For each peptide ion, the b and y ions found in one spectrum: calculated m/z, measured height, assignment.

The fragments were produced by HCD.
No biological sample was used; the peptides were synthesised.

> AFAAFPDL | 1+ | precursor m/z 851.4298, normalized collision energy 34
132.102   20 "y(1)"
219.113   190 "b(2)"
247.129   60 "y(2)"
290.150   799 "b(3)"
344.182   999 "y(3)"
361.187   719 "b(4)"
491.250   300 "y(4)"
508.255   100 "b(5)"
605.308   20 "b(6)"

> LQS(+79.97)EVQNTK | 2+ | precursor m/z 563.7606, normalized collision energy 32
147.113   220 "y(1)"
242.150   989 "b(2)"
248.160   310 "y(2)"
362.203   709 "y(3)"
490.262   869 "y(4)"
507.219   320 "y(8)(2+)"
538.191   40 "b(4)"
589.330   709 "y(5)"
637.259   50 "b(5)"
718.373   509 "y(6)"
765.318   30 "b(6)"
885.371   999 "y(7)"
980.408   20 "b(8)"
1013.430   10 "y(8)"

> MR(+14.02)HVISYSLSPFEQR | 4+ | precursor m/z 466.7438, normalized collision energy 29
175.119   140 "y(1)"
303.178   290 "y(2)"
326.192   150 "b(5)(2+)"
338.674   899 "y(5)(2+)"
369.708   150 "b(6)(2+)"
382.190   50 "y(6)(2+)"
432.220   390 "y(3)"
439.223   140 "b(3)"
451.239   240 "b(7)(2+)"
494.755   450 "b(8)(2+)"
538.292   210 "b(4)"
579.289   759 "y(4)"
594.813   120 "b(10)(2+)"
651.376   310 "b(5)"
676.341   999 "y(5)"
738.408   150 "b(6)"
763.373   110 "y(6)"
901.471   40 "b(7)"
988.503   200 "b(8)"

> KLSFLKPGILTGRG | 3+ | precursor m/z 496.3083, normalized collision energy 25
242.186   170 "b(2)"
252.150   10 "y(5)(2+)"
289.162   30 "y(3)"
329.218   20 "b(3)"
385.730   450 "y(8)(2+)"
390.210   130 "y(4)"
407.763   40 "b(7)(2+)"
436.274   20 "b(8)(2+)"
449.777   80 "y(9)(2+)"
476.287   40 "b(4)"
492.816   80 "b(9)(2+)"
503.294   200 "y(5)"
506.319   70 "y(10)(2+)"
549.358   40 "b(10)(2+)"
579.853   100 "y(11)(2+)"
589.371   110 "b(5)"
616.378   30 "y(6)"
623.369   999 "y(12)(2+)"
628.392   10 "b(12)(2+)"
673.399   60 "y(7)"
679.911   649 "y(13)(2+)"
717.466   100 "b(6)"
770.452   280 "y(8)"
898.547   10 "y(9)"

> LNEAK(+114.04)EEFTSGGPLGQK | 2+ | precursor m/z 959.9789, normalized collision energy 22
147.113   80 "y(1)"
228.134   120 "b(2)"
275.171   120 "y(2)"
332.193   330 "y(3)"
357.177   200 "b(3)"
428.214   180 "b(4)"
542.330   200 "y(5)"
599.351   190 "y(6)"
656.373   370 "y(7)"
670.352   729 "b(5)"
743.405   659 "y(8)"
746.376   330 "y(13)(2+)"
781.894   460 "y(14)(2+)"
799.394   440 "b(6)"
844.452   649 "y(9)"
846.415   390 "y(15)(2+)"
886.926   110 "b(16)(2+)"
903.437   789 "y(16)(2+)"
928.437   470 "b(7)"
991.521   639 "y(10)"
1075.505   330 "b(8)"
1120.563   669 "y(11)"
1176.553   350 "b(9)"
1249.606   999 "y(12)"
1263.585   190 "b(10)"
1377.628   110 "b(12)"
1491.744   300 "y(13)"
1587.765   140 "b(14)"

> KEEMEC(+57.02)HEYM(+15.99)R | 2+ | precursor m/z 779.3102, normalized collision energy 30
175.119   250 "y(1)"
258.145   250 "b(2)"
387.187   250 "b(3)"
485.218   375 "y(3)"
618.737   500 "b(9)(2+)"
650.741   874 "y(9)(2+)"
911.350   500 "y(6)"
944.360   375 "b(7)"
1040.392   375 "y(7)"
1171.433   375 "y(8)"
1236.466   999 "b(9)"
1300.475   375 "y(9)"

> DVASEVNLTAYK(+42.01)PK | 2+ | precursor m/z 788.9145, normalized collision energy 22
147.113   20 "y(1)"
215.103   300 "b(2)"
244.166   599 "y(2)"
286.140   290 "b(3)"
373.172   130 "b(4)"
414.271   509 "y(3)"
502.214   270 "b(5)"
577.334   290 "y(4)"
601.283   310 "b(6)"
602.832   10 "y(10)(2+)"
646.348   120 "y(11)(2+)"
648.372   380 "y(5)"
681.867   320 "y(12)(2+)"
715.326   130 "b(7)"
749.419   839 "y(6)"
828.410   320 "b(8)"
862.503   300 "y(7)"
929.457   120 "b(9)"
976.546   999 "y(8)"
1000.495   70 "b(10)"
1075.615   629 "y(9)"
1163.558   150 "b(11)"
1204.657   260 "y(10)"
1291.689   370 "y(11)"
1333.663   200 "b(12)"
1362.726   160 "y(12)"

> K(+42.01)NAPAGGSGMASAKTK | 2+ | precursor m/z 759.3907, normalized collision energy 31
248.160   30 "y(2)"
285.156   430 "b(2)"
356.193   559 "b(3)"
447.293   30 "y(4)"
524.283   30 "b(5)"
534.325   40 "y(5)"
581.798   240 "y(13)(2+)"
617.316   180 "y(14)(2+)"
793.424   30 "y(8)"
880.456   30 "y(9)"
937.477   50 "y(10)"
994.499   240 "y(11)"
1065.536   90 "y(12)"
1162.589   999 "y(13)"
1233.626   190 "y(14)"